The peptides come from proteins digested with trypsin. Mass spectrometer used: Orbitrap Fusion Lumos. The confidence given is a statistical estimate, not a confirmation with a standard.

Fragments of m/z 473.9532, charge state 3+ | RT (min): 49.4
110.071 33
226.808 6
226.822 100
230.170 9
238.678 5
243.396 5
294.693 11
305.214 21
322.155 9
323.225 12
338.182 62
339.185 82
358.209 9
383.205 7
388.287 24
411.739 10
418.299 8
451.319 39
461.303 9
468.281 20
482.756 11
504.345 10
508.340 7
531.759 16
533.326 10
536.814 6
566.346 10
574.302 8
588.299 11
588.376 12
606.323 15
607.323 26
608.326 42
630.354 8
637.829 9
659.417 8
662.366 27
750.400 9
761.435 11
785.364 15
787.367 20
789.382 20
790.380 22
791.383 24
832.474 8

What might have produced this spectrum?
(+304.21)-LN(+0.98)EVAHK(+304.21), probability 0.99

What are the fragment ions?
| m/z | ion |
|---|---|
| 110.071 | imm. H |
| 294.693 | y2²⁺ |
| 305.214 | tag ion |
| 418.299 | b1 |
| 451.319 | y1 |
| 468.281 | parent-NH3³⁺ |
| 533.326 | b2 |
| 588.376 | y2 |
| 659.417 | y3 |
| 662.366 | b3 |
| 761.435 | b4 |
| 832.474 | b5 |

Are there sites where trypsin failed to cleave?
Missed sites: 0.

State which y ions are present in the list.
y1, y2 and y3.

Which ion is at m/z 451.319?
The m/z 451.319 peak is y1, meaning the last residue (K), charge 1+.

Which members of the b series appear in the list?
b1, b2, b3, b4 and b5.